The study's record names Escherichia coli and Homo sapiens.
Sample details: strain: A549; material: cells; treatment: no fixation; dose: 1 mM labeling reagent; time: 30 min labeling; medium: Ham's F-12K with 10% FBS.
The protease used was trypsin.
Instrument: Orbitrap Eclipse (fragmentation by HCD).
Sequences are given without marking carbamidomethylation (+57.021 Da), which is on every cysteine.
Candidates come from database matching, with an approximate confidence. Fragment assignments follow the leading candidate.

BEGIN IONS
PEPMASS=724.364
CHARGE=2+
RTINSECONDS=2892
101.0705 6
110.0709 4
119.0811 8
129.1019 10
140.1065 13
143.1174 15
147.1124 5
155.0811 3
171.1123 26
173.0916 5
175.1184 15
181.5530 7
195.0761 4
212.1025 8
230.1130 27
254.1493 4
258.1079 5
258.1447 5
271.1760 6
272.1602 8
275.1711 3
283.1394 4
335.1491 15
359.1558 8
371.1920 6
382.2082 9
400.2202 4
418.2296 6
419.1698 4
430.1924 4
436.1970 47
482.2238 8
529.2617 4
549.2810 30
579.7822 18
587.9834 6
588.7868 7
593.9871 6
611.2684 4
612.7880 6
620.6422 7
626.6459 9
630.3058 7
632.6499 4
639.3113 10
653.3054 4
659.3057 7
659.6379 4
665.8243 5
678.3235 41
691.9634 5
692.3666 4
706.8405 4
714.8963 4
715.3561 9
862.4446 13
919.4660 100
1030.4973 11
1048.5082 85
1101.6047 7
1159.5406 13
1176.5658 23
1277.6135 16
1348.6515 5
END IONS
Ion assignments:
175.12  y1
335.15  y2
436.20  y3
549.28  y4
678.32  y5
862.44  y6
919.47  y7
1048.51  y8
1176.57  y9
588.79  y9^2
1277.61  y10
639.31  y10^2
1348.65  y11
171.11  b2
272.16  b3
400.22  b4
529.26  b5
419.17  y3-NH3
1030.50  y8-H2O
1159.54  y9-NH3
579.78  y9-H2O^2
630.31  y10-H2O^2
665.82  y11-H2O^2
254.15  b3-H2O
382.21  b4-H2O
143.12  a2
715.36  precursor-H2O^2
155.08  internal AT-H2O
173.09  internal AT
212.10  internal TQ-H2O
230.11  internal TQ
258.11  internal QE
359.16  internal TQE
371.19  internal EGK(+56.03)
430.19  internal ATQE
101.07  immonium Q
Ranking:
1. VATQEGK(+56.03)EITCR: highly likely, 90%
Modified residues: propionylation on K7 | Chemical formula: C59H102N18O22S | Matched intensity: 79% | Bonds covered: 11 of 11 | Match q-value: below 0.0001 | Species: Homo sapiens | Measured neutral mass: 1446.713 Da